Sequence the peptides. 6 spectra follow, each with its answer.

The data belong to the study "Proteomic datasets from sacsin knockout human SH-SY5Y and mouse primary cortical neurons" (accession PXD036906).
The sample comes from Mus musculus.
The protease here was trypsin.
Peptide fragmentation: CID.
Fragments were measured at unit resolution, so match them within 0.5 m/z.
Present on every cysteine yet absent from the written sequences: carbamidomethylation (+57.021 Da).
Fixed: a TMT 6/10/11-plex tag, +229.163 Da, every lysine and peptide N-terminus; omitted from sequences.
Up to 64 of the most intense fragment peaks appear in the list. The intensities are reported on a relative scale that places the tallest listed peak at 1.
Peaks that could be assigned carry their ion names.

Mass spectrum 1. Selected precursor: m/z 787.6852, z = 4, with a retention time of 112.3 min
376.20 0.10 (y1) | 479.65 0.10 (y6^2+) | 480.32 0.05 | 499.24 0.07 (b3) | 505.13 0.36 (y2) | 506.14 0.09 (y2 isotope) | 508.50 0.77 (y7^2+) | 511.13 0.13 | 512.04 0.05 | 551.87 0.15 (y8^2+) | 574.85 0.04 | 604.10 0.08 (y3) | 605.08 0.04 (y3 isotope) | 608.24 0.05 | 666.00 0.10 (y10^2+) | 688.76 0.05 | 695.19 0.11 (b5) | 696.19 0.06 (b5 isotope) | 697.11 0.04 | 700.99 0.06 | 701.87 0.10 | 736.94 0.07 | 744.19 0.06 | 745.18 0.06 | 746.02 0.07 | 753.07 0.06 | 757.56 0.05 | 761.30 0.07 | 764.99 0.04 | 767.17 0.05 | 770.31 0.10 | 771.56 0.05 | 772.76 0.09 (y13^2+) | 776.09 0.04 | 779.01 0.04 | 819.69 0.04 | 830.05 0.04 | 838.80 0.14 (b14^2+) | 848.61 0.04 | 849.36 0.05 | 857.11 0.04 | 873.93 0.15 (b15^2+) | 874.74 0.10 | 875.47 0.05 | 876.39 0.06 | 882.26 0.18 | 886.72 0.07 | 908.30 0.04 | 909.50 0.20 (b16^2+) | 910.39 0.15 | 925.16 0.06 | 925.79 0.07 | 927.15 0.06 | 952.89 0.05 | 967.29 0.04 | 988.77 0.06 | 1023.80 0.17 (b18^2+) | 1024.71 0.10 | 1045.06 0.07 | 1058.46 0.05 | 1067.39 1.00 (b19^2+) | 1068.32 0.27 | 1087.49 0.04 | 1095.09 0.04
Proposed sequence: VAVPVPVQEVEIDAAADLSGPQEVEK (confidence 0.99)
Modified residues: only the fixed ones
Explained intensity: 55%

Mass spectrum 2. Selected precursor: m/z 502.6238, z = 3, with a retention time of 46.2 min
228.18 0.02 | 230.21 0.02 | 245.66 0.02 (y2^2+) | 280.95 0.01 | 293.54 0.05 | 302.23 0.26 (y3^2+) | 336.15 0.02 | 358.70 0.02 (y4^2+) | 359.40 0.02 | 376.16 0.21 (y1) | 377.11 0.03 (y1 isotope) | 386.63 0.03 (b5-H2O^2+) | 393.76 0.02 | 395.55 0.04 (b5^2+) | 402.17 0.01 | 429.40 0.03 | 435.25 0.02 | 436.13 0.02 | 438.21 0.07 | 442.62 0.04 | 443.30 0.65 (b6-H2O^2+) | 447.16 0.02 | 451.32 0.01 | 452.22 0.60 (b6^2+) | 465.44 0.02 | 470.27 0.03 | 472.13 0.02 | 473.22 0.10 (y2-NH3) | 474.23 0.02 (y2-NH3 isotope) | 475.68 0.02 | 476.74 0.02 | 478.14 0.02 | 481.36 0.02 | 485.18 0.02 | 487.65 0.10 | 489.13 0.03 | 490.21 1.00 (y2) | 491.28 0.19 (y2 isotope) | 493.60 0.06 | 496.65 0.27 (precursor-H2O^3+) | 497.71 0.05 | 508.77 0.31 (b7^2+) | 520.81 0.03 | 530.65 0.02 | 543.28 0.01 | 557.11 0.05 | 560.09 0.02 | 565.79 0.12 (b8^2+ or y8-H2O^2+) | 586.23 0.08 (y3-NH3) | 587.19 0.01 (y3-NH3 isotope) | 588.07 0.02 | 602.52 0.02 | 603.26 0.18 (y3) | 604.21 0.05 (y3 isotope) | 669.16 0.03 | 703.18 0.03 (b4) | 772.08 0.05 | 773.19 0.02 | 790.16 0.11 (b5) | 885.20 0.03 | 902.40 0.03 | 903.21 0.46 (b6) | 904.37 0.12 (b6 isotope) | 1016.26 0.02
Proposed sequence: QETDSLLNK (confidence 0.99)
Modified residues: only the fixed ones
Explained intensity: 81%

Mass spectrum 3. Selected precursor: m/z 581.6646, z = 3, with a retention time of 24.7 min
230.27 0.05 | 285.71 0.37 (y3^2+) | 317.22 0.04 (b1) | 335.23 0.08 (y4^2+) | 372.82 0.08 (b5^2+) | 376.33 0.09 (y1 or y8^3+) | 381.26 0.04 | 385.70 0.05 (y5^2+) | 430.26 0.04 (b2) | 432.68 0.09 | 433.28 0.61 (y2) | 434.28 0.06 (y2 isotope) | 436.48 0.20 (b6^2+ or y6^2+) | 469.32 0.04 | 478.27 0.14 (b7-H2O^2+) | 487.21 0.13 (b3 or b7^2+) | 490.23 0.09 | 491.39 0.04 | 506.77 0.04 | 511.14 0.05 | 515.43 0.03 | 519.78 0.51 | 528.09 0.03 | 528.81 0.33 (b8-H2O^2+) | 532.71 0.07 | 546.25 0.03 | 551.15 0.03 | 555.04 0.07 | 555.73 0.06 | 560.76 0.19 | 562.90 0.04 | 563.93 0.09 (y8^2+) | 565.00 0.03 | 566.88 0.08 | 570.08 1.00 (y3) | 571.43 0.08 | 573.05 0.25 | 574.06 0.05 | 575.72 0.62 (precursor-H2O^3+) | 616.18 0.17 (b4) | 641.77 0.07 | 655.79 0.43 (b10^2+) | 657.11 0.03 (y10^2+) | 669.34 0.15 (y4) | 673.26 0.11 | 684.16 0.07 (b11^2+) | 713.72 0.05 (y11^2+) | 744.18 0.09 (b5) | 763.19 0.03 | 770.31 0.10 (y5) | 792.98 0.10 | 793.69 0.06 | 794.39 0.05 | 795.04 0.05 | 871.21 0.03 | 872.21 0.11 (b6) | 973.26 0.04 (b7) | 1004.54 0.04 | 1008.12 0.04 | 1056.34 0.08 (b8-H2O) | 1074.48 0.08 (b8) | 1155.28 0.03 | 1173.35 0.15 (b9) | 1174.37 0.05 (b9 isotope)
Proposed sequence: SLGEQQTTVHGK (confidence 0.99)
Modified residues: only the fixed ones
Explained intensity: 68%

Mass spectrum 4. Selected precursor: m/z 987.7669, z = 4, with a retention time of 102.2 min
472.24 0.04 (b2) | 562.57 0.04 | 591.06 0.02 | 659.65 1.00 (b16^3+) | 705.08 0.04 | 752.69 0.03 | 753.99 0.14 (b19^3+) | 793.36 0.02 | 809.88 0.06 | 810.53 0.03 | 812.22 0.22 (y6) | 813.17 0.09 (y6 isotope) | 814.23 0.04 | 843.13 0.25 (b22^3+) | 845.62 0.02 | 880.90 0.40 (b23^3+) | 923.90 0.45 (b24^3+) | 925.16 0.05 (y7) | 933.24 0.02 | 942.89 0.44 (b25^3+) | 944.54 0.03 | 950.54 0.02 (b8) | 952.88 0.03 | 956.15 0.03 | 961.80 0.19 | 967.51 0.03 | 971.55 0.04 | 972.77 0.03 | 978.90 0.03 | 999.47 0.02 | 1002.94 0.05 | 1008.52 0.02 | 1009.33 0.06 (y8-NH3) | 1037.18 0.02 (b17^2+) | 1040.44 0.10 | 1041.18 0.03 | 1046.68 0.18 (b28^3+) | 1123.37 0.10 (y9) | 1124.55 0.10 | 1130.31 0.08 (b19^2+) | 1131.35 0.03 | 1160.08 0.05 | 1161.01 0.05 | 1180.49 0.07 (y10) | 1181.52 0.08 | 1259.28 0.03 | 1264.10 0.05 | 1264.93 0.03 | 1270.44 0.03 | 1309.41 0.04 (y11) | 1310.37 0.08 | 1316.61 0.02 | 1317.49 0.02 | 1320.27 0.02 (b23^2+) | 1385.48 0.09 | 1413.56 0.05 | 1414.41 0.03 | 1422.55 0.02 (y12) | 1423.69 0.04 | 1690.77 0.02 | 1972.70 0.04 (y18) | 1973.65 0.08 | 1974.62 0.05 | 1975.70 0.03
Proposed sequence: LEPLGPGGVSGRPGKDPGEPAVLEGPTLPCCYGR (confidence 0.90)
Modified residues: only the fixed ones
Explained intensity: 66%

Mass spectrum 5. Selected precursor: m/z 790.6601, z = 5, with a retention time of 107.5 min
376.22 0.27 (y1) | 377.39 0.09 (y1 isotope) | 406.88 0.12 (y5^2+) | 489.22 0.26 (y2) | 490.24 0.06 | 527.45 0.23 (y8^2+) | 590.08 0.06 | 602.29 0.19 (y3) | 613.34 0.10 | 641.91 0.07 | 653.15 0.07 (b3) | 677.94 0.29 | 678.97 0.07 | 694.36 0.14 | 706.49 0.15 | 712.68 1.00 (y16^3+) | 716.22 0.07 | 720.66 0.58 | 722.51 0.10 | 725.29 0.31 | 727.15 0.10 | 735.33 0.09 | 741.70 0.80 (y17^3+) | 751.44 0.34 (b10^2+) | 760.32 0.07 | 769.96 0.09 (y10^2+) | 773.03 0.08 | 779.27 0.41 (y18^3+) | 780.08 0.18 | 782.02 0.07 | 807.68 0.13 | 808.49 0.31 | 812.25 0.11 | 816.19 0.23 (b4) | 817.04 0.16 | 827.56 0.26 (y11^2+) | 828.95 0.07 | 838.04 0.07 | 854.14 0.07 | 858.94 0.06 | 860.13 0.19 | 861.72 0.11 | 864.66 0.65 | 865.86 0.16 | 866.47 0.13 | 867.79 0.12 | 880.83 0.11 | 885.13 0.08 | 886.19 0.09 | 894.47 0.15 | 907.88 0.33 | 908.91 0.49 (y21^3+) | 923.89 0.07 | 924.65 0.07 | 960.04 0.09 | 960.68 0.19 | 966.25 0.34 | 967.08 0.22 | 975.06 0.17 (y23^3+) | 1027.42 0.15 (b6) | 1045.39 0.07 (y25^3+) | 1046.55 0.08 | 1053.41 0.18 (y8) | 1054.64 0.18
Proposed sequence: FIYYPNPTFELLSPTGILDQKPGSPIILK (confidence 0.99)
Modified residues: only the fixed ones
Explained intensity: 44%

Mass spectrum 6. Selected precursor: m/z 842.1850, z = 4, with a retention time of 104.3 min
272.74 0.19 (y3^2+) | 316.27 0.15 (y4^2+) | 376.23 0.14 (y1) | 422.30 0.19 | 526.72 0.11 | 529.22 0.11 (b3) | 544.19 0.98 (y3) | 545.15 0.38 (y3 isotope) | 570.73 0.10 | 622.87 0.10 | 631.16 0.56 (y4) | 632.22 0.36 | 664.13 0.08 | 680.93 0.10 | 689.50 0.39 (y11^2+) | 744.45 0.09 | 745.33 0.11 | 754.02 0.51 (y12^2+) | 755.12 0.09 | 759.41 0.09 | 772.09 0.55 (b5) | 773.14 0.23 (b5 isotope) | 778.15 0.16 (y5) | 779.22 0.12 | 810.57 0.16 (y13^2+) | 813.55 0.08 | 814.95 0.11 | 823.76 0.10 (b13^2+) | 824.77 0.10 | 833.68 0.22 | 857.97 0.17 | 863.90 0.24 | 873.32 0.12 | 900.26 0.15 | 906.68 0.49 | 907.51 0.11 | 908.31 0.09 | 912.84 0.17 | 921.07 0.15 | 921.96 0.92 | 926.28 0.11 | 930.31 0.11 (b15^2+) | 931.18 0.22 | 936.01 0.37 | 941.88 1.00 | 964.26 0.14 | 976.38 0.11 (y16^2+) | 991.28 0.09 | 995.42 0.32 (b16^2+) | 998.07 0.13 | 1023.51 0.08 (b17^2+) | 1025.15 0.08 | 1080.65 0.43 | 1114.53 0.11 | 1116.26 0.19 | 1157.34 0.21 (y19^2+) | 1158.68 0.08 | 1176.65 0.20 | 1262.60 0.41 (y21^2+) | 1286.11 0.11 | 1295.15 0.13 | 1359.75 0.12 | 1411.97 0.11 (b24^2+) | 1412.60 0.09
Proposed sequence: SLVQDAPLSDCTETIEGLAEQTFSPAK (confidence 0.90)
Modified residues: only the fixed ones
Explained intensity: 42%